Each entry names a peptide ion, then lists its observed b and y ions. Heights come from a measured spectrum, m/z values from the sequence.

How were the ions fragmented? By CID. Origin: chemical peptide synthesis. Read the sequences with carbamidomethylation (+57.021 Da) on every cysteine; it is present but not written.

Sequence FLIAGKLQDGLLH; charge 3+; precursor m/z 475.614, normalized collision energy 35
156.077 1 y1
220.137 1 y4++
261.160 14 b2
269.161 1 y2
277.650 1 y5++
341.680 1 y6++
372.244 1 b7++
374.244 4 b3
382.245 1 y3
398.222 1 y7++
436.274 1 b8++
439.266 1 y4
445.281 2 b4
462.269 1 y8++
490.780 9 y9++
493.787 1 b9++
502.302 1 b5
522.298 1 b10++
526.298 19 y10++
554.293 1 y5
578.840 1 b11++
582.840 100 y11++
630.397 1 b6
635.382 1 b12++
639.382 2 y12++
682.352 1 y6
743.481 1 b7
795.436 1 y7
871.540 1 b8
980.552 1 y9
986.567 1 b9
1156.672 1 b11

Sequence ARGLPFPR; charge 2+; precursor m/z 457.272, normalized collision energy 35
175.119 21 y1
228.146 16 b2
248.156 2 b5++
272.172 34 y2
285.167 5 b3
315.192 2 y5++
321.690 3 b6++
370.216 10 b7++
398.251 19 b4
419.240 6 y3
421.753 16 y7++
495.304 4 b5
516.293 98 y4
629.377 12 y5
642.372 100 b6
686.398 90 y6
739.425 26 b7

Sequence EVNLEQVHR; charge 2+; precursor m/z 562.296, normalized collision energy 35
175.119 15 y1
229.118 5 b2
270.156 1 y4++
312.178 41 y2
334.677 1 y5++
343.161 18 b3
391.219 6 y6++
411.246 31 y3
448.241 100 y7++
456.245 9 b4
475.241 1 b8++
497.775 25 y8++
539.305 67 y4
585.288 8 b5
668.347 87 y5
713.346 5 b6
781.432 32 y6
812.415 10 b7
895.474 51 y7
949.474 29 b8
994.543 1 y8

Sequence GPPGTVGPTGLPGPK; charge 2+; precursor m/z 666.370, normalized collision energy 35
244.166 2 y2
252.134 3 b3
301.187 1 y3
309.156 4 b4
335.200 4 y7++
383.727 1 y8++
398.240 22 y4
410.203 7 b5
412.237 1 y9++
461.771 1 y10++
509.272 33 b6
511.324 2 y5
512.295 1 y11++
540.806 1 y12++
566.293 10 b7
568.345 4 y6
589.332 24 y13++
637.859 7 y14++
764.394 1 b9
766.446 39 y8
821.415 2 b10
823.467 100 y9
922.536 31 y10
934.499 12 b11
1023.583 8 y11
1031.552 1 b12
1080.605 10 y12
1088.573 2 b13
1177.658 44 y13
1185.626 1 b14

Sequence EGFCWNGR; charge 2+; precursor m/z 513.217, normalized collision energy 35
175.119 4 y1
187.071 3 b2
232.140 33 y2
266.635 1 y4++
334.140 5 b3
346.183 100 y3
346.650 100 y5++
420.185 28 y6++
494.170 8 b4
532.263 99 y4
680.250 3 b5
692.293 24 y5
794.293 1 b6
839.362 3 y6
851.314 1 b7
896.383 1 y7

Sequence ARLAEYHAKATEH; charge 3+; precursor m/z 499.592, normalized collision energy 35
156.077 12 y1
228.146 2 b2
271.158 1 b5++
285.119 1 y2
293.153 1 y5++
328.672 5 y6++
341.230 1 b3
352.690 1 b6++
386.167 2 y3
397.201 10 y7++
412.267 5 b4
421.219 32 b7++
456.738 34 b8++
457.204 34 y4
478.733 75 y8++
520.785 12 b9++
541.309 52 b5
543.254 1 y9++
556.304 6 b10++
578.773 1 y10++
585.299 19 y5
606.828 6 b11++
635.315 6 y11++
656.336 23 y6
671.349 100 b12++
704.373 21 b6
793.395 1 y7
841.432 8 b7
912.469 5 b8
956.458 1 y8
1040.564 1 b9

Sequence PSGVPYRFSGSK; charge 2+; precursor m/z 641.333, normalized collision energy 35
185.092 1 b2
234.145 1 y2
242.114 8 b3
291.166 1 y3
341.182 19 b4
341.188 19 y6++
378.198 1 y4
379.203 1 b7++
438.235 1 b5
452.737 1 b8++
471.246 4 y8++
496.253 1 b9++
520.780 1 y9++
524.764 1 b10++
525.267 2 y5
549.291 6 y10++
592.807 9 y11++
601.298 1 b6
681.368 1 y6
757.399 2 b7
844.431 2 y7
904.468 2 b8
941.484 100 y8
991.500 1 b9
1040.552 1 y9
1048.521 2 b10
1097.574 4 y10
1135.553 3 b11
1184.606 2 y11

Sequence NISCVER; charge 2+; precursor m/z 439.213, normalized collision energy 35
175.119 1 y1
228.134 24 b2
282.134 1 y4++
304.162 1 y2
315.166 2 b3
325.650 1 y5++
382.192 3 y6++
403.230 2 y3
475.197 1 b4
563.261 5 y4
574.265 1 b5
650.293 100 y5
703.308 1 b6
763.377 1 y6

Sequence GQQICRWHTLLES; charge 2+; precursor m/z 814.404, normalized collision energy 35
235.092 1 y2
314.146 1 b3
348.177 1 y3
350.187 1 y6++
372.185 1 b6++
427.230 1 b4
443.227 1 y7++
461.261 1 y4
465.224 1 b7++
521.277 1 y8++
533.754 7 b8++
562.308 6 y5
584.277 15 b9++
587.261 1 b5
601.293 1 y9++
640.819 41 b10++
657.835 2 y10++
697.362 64 b11++
699.367 10 y6
721.864 4 y11++
743.362 4 b6
761.883 100 b12++
785.893 11 y12++
885.446 2 y7
929.441 10 b7
1041.548 2 y8
1066.500 18 b8
1167.548 4 b9
1201.578 4 y9
1280.632 2 b10
1314.662 2 y10
1393.716 1 b11
1442.721 1 y11
1570.779 1 y12